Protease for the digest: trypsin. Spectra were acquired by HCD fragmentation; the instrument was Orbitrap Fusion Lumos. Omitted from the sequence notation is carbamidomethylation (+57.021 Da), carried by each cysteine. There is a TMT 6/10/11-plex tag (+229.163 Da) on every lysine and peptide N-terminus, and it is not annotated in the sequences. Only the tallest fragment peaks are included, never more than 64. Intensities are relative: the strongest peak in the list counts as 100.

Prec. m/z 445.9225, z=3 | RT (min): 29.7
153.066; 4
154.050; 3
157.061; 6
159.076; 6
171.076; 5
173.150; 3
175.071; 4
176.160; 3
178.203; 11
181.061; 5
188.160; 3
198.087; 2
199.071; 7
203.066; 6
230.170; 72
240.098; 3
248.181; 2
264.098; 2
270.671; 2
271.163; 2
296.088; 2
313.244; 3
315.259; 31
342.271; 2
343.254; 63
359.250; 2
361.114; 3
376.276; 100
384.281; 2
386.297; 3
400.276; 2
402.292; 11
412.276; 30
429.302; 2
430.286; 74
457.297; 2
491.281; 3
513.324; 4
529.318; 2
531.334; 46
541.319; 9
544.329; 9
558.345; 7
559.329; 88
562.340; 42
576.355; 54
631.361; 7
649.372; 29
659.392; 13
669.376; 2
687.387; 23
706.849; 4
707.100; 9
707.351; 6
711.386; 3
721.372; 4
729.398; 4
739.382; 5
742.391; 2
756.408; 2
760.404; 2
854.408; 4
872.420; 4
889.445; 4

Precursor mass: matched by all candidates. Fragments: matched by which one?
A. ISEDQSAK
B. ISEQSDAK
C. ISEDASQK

B, sequence ISEQSDAK.

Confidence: 99%
Peak identities: 376.276 [y1]; 559.329 [b3]; 430.286 [b2]; 230.170 [whole tag]; 343.254 [b1]; 531.334 [a3]; 562.340 [y3]; 315.259 [a1]; 412.276 [b2-H2O]; 649.372 [y4]; 687.387 [b4]; 659.392 [a4]; 402.292 [a2]; 544.329 [y3-H2O]; 541.319 [b3-H2O]; 631.361 [y4-H2O]; 203.066 [int SD]; 889.445 [b6]; 175.071 [int SD-CO]; 872.420 [b6-NH3]; 756.408 [b5-H2O]; 669.376 [b4-H2O]; 359.250 [y1-NH3]; 760.404 [y5-NH3]; 429.302 [y2-H2O]